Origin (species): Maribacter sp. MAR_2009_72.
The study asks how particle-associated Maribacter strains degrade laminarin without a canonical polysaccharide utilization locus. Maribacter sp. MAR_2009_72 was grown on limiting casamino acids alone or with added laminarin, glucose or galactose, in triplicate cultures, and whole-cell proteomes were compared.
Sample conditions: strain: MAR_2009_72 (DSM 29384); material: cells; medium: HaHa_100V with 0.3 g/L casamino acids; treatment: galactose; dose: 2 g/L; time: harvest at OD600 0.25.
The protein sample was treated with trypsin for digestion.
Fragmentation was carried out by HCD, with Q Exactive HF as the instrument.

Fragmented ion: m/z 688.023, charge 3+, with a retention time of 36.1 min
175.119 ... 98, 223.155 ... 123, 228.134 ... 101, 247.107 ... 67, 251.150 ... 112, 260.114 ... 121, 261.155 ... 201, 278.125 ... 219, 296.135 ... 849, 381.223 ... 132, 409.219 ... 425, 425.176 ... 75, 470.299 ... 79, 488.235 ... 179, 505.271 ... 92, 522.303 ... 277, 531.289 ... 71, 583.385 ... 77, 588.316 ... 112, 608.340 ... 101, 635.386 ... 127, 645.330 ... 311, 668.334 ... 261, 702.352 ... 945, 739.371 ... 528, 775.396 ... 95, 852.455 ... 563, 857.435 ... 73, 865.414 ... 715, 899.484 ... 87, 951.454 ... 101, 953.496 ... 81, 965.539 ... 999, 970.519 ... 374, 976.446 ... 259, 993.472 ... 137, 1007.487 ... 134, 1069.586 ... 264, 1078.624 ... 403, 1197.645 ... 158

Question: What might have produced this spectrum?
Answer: LKEVLNSDAVQYGGGGNVNK, confident

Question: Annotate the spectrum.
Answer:
261.16,y2
531.29,y5
588.32,y6
645.33,y7
702.35,y8
865.41,y9
993.47,y10
470.30,b4
583.39,b5
899.48,b8
970.52,b9
1069.59,b10
1197.65,b11
976.45,y10-NH3
953.50,b9-NH3
Likely interfering peptide: ASHILLAYTGATR/2 at m/z 687.38, with y1 175.12, b3 296.14, b4 409.22, y5 505.27, b5 522.30, b6 635.39, y6 668.33, y7 739.37, y8 852.46, y9 965.54, y10 1078.62